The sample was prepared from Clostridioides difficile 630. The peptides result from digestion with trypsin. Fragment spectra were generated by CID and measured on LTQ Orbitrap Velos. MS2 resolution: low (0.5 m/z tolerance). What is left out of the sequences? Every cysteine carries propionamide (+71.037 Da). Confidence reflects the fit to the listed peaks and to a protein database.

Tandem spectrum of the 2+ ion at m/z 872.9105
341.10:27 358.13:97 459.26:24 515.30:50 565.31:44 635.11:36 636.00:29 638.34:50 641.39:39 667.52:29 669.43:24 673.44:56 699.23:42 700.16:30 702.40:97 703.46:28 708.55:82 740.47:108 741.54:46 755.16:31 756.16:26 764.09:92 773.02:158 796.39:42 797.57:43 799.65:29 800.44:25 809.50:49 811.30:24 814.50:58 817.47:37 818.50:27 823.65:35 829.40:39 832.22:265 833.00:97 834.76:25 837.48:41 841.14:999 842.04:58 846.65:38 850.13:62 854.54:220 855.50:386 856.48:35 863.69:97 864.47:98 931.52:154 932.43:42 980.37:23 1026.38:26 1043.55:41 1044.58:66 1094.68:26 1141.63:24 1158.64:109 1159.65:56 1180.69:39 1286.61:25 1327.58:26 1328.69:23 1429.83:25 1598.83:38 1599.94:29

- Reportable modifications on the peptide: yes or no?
  The answer is yes: oxidation on M11.

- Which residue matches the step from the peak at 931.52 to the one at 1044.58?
  Between the peaks lies a gap of 113.06, matching leucine or isoleucine (L/I), for which the residue mass is 113.08.

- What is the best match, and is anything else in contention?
  1) SLEEQNLNDHM[Oxidation]TGIK: 99%

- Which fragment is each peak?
  565.31  y5
702.40  y6
817.47  y7
931.52  y8
1044.58  y9
1158.64  y10
1286.61  y11
708.55  y12^2
773.02  y13^2
459.26  b4
814.50  b7
1043.55  b9
1180.69  b10
1327.58  b11
1598.83  b14
1141.63  y10-NH3
764.09  y13-H2O^2
796.39  b7-H2O
797.57  b7-NH3
673.44  a6
863.69  parent-H2O^2
703.46  y6 iso1
932.43  y8 iso1
1159.65  y10 iso1
1328.69  b11 iso1
1599.94  b14 iso1

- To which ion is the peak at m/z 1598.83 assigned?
  The ion observed at m/z 1598.83 is b14. It represents the first 14 residues (SLEEQNLNDHMTGI), charge 1+.

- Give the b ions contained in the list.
  b4, b7, b9, b10, b11 and b14.